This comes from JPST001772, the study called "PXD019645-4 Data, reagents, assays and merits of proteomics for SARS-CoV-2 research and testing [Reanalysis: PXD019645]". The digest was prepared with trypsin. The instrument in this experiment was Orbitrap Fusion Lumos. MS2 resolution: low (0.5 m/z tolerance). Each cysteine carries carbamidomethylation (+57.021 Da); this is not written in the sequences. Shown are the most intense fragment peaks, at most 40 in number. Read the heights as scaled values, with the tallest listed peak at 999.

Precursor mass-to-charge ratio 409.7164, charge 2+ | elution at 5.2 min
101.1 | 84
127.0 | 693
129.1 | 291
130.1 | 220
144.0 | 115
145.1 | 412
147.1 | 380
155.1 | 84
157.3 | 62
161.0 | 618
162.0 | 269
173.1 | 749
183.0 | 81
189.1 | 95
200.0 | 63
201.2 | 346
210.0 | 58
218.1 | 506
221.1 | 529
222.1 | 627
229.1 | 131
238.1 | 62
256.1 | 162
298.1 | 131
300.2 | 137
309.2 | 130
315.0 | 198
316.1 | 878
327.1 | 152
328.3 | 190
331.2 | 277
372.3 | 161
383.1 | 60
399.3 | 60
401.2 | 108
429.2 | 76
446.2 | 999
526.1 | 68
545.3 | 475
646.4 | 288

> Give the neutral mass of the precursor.
By the relation M = (m/z − 1.00728) × 2, M is 817.418 Da.

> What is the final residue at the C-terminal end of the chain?
It is lysine (K).

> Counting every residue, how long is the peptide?
8 residues in total.

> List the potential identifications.
GDTVDLAK (very high)

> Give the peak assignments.
147.1 → y1 +K
218.1 → y2 +A
331.2 → y3 +L
446.2 → y4 +D
545.3 → y5 +V
646.4 → y6 +T
173.1 → b2 +GD
129.1 → y1-H2O
200.0 → y2-H2O
429.2 → y4-NH3
155.1 → b2-H2O
256.1 → b3-H2O
145.1 → a2

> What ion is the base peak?
That's y4 at m/z 446.2, in other words the last 4 residues (DLAK), charge 1+.

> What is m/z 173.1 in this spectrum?
What appears at m/z 173.1 is b2, namely the first 2 residues (GD), charge 1+.